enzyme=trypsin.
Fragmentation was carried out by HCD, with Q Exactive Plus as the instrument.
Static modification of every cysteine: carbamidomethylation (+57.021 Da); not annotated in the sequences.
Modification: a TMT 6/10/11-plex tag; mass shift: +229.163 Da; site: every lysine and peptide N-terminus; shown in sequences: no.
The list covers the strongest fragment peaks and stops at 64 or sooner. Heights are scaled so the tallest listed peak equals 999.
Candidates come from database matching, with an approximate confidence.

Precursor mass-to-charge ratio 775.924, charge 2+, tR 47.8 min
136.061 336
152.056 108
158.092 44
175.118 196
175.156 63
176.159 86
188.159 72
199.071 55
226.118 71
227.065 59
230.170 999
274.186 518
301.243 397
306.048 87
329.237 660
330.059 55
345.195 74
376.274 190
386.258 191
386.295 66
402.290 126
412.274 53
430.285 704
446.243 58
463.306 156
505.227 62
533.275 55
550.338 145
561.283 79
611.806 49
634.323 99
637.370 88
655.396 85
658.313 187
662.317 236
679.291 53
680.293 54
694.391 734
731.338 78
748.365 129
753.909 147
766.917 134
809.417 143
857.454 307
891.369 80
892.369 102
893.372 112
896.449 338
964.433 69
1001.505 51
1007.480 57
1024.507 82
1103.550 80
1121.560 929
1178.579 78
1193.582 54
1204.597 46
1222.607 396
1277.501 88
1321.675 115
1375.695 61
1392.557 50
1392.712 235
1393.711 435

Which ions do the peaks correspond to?
376.274 [y(1) +K] | 463.306 [y(2) +S] | 550.338 [y(3) +S] | 637.370 [y(4) +S] | 694.391 [y(5) +G] | 809.417 [y(6) +D] | 896.449 [y(7) +S] | 1024.507 [y(8) +Q] | 1121.560 [y(9) +P] | 561.283 [y(9)(2+)] | 1222.607 [y(10) +T] | 611.806 [y(10)(2+)] | 329.237 [b(1) +V] | 430.285 [b(2) +T] | 655.396 [b(4) +PQ] | 857.454 [b(6) +SD] | 1001.505 [b(8) +GS] | 1007.480 [y(8)-17] | 1103.550 [y(9)-18] | 1204.597 [y(10)-18] | 412.274 [b(2)-18] | 301.243 [a(1)] | 402.290 [a(2)] | 766.917 [precursor-18(2+)] | 226.118 [PQ internal] | 230.170 [tag ion]

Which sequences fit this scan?
VTPQSDGSSSK, confident

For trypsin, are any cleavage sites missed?
Count: 0.

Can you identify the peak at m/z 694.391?
You are looking at y(5) at m/z 694.391, which corresponds to the last 5 residues (GSSSK), charge 1+.

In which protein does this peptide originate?
Heat shock 70 kDa protein 4 (HSPA4, P34932), residues 467 to 477.

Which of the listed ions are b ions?
b1, b2, b4, b6 and b8.